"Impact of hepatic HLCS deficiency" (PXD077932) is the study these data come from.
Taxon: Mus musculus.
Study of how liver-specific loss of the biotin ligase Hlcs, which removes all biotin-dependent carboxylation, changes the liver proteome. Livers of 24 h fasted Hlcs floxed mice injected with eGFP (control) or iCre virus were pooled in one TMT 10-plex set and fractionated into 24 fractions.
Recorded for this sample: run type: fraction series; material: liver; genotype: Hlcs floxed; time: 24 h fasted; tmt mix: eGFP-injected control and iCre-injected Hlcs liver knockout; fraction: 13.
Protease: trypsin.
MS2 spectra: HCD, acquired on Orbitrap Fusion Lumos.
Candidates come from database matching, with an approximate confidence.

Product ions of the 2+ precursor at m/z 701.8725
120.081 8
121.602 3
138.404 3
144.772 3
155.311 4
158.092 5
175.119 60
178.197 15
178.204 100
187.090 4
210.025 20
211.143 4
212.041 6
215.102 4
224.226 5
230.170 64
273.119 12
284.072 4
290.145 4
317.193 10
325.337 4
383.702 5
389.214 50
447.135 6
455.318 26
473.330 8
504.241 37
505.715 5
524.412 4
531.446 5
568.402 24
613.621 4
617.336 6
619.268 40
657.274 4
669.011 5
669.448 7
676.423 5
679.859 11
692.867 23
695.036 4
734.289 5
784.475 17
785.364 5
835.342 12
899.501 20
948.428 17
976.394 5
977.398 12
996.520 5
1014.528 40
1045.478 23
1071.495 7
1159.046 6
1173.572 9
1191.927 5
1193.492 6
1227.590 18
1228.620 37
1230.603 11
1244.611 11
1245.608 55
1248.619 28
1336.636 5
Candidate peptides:
  K[TMT6plex]PITDDDVDR 98%
Modifications: a TMT 6/10/11-plex tag on K1
Molecular formula: C56[13C]4H100N15[15N]O22
Calculated monoisotopic mass: 1401.7303 Da
Matched intensity: 56%
From protein: Coatomer subunit beta (Copb1, Q9JIF7)
Location: 603-612
Species: Mus musculus
Observed mass: 1401.730 Da
Residues the ladder does not order: none
What each peak is: 175.119: y(1) | 290.145: y(2) | 389.214: y(3) | 504.241: y(4) | 619.268: y(5) | 734.289: y(6) | 835.342: y(7) | 948.428: y(8) | 1045.478: y(9) | 455.318: b(2) | 568.402: b(3) | 669.448: b(4) | 784.475: b(5) | 899.501: b(6) | 1014.528: b(7) | 1228.620: b(9) | 158.092: y(1)-17 | 273.119: y(2)-17 | 996.520: b(7)-18 | 692.867: precursor-18^2+ | 211.143: internal-PI | 215.102: internal-DV | 447.135: internal-TDDD | 657.274: internal-PITDDD | 230.170: cleaved tag